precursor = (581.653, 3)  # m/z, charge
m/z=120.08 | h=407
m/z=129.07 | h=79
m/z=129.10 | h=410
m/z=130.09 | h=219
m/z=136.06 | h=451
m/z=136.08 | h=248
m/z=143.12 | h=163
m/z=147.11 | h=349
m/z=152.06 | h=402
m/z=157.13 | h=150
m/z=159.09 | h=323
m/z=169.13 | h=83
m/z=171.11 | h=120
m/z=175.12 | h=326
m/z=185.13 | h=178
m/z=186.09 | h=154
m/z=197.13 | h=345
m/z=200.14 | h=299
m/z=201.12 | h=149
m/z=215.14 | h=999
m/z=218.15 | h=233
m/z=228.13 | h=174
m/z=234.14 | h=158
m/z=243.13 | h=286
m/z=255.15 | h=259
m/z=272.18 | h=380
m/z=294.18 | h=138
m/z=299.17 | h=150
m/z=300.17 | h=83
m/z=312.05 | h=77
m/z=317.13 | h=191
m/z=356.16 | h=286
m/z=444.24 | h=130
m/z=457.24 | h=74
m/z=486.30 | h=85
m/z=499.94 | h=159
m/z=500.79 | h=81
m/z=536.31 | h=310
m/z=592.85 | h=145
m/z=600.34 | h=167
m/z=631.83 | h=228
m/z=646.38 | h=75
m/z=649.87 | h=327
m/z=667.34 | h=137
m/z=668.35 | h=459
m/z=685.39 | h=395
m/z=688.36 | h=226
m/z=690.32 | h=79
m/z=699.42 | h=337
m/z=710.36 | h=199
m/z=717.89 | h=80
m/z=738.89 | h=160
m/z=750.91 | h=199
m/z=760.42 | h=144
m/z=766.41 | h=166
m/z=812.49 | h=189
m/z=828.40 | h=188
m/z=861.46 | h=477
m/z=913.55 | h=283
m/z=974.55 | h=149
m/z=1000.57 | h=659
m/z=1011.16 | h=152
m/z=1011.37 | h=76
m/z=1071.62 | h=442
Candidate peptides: {"EIMANLASTIVRPEAK": 0.99}
Calculated monoisotopic mass: 1741.9397 Da; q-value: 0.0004; From protein: DUF4136 domain-containing protein (CCNA_00124, A0A0H3C597); Position in protein: 180-195; Precursor neutral mass: 1741.937 Da; Residues whose order the peaks leave open: E1-I2, P13-E14
Assignments:
a2	215.14
y9	1000.57
y10	1071.62
y1-H2O	129.10
y13++	685.39
y1	147.11
y6	699.42
y12++	649.87
y10++	536.31
y2-H2O	200.14
b3-H2O	356.16
b2	243.13
y8	913.55
y2	218.15
y1-NH3	130.09
y14++	750.91
internal MAN	317.13
y7	812.49
internal LA	185.13
internal NL	228.13
y5	600.34
internal AN	186.09
internal ANL	299.17
internal LA-CO	157.13
y2-NH3	201.12
y11++	592.85
y4	444.24
y9++	500.79

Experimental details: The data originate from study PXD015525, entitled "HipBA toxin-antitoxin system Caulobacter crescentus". Sample from Caulobacter vibrioides NA1000. Proteins were proteolysed with trypsin. The fragmentation method was HCD, and the measurements were made on Q Exactive.